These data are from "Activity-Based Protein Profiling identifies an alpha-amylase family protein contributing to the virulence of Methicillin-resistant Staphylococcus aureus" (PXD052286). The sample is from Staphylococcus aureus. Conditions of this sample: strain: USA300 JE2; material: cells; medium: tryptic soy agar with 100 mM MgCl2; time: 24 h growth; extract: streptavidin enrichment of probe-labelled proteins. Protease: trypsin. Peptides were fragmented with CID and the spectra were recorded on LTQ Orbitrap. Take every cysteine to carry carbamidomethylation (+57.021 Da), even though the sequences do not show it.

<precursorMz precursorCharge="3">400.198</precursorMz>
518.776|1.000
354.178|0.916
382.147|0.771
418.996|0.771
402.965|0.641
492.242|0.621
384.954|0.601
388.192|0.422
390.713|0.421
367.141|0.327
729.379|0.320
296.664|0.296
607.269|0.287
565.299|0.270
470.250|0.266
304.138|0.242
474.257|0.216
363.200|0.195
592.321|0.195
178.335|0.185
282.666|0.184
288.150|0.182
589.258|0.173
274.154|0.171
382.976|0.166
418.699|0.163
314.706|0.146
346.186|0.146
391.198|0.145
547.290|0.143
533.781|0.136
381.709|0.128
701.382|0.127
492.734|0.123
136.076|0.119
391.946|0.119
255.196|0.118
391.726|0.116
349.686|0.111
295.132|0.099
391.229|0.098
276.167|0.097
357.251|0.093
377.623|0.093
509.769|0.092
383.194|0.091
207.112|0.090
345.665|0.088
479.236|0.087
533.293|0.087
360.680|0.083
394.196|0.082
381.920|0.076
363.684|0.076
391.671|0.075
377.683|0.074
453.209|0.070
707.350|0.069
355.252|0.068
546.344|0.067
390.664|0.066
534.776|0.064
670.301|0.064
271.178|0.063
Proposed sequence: GHGINIDESTR
Certainty: 99%
Next best: none found
Modifications: none
Molecular formula: C48H79N17O19
Bond coverage: 5 of 10
Precursor neutral mass: 1197.572 Da
Residues the ladder does not order: G1-N5, T10-R11
Matched peaks:
276.167: y2
363.200: y3
492.242: y4
607.269: y5
304.138: y5++
360.680: y6++
479.236: b5
592.321: b6
296.664: b6++
707.350: b7
354.178: b7++
418.699: b8++
589.258: y5-H2O
295.132: y5-H2O++
288.150: b6-NH3++
345.665: b7-NH3++
453.209: b9-H2O++
394.196: parent-H2O+++